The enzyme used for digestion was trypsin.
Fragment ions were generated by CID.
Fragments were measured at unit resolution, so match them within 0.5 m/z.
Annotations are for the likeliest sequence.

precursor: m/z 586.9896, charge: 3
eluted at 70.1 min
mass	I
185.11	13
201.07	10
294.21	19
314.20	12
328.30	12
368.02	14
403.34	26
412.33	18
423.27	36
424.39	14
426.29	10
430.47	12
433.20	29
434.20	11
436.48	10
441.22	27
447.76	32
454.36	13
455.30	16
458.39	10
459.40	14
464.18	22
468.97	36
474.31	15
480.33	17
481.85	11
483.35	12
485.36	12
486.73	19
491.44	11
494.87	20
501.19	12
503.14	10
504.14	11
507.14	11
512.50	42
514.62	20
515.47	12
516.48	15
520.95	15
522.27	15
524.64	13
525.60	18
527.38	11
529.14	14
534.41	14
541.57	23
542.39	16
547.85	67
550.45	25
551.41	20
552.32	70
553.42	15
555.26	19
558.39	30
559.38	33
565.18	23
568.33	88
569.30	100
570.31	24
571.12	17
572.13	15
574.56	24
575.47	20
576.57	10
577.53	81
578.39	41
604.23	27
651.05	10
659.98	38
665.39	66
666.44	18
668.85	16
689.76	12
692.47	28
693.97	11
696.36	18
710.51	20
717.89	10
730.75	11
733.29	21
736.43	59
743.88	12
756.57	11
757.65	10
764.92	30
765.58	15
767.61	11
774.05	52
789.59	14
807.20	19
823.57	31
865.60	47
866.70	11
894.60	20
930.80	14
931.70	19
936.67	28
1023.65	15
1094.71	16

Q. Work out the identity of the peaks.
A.
294.21: y2
423.27: y3
552.32: y4
665.39: y5
736.43: y6
865.60: y7
468.97: y8++
525.60: y9++
659.98: y12++
774.05: y14++
328.30: b3
441.22: b4
710.51: b7
412.33: b8++
894.60: b9
447.76: b9++
1023.65: b10
512.50: b10++
1094.71: b11
547.85: b11++
807.20: b15++
692.47: b7-H2O
823.57: b8 or y15++
424.39: y3 iso1
553.42: y4 iso1
666.44: y5 iso1
866.70: y7 iso1

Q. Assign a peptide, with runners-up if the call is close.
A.
  IVDLPATLAEALEEFK	99%

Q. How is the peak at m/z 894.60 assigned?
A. m/z: 894.60 | Ion: b9 | Description: the first 9 residues (IVDLPATLA), charge 1+

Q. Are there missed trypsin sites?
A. The peptide contains none.